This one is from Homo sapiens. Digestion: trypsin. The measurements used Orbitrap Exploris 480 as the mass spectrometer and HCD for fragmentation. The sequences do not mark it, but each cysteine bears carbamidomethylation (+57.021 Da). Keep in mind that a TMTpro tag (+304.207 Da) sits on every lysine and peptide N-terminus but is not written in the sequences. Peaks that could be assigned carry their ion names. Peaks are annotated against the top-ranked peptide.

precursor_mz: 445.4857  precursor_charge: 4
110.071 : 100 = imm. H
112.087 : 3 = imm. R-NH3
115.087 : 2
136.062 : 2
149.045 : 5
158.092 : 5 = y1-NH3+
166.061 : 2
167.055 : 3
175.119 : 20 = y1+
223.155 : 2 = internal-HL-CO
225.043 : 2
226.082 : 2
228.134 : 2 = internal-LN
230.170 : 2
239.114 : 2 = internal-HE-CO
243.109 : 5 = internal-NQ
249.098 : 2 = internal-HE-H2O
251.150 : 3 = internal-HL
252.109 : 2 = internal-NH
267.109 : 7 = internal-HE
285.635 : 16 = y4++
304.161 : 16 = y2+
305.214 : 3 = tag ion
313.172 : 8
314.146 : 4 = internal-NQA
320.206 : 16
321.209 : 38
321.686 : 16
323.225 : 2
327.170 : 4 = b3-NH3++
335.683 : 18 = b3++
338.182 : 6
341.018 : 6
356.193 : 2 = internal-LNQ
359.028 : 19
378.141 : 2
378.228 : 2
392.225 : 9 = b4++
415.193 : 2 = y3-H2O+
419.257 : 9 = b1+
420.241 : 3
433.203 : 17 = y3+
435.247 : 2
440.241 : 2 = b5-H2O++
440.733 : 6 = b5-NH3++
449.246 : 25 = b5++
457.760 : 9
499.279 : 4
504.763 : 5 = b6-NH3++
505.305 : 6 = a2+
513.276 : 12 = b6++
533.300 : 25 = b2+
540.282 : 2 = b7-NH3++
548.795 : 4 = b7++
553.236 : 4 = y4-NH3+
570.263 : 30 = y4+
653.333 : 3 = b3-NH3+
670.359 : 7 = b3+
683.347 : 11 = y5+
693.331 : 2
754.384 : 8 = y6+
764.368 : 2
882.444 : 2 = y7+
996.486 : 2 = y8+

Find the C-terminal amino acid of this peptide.
Arginine, written R.

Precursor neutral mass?
Subtract 1.00728 from the m/z and multiply the result by 4: 1777.914 Da.

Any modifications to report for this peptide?
Nope.

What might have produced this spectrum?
{"NNHLNQAIHEER": "99%"}

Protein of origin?
RalA-binding protein 1 (RALBP1, Q15311), residues 570 to 581.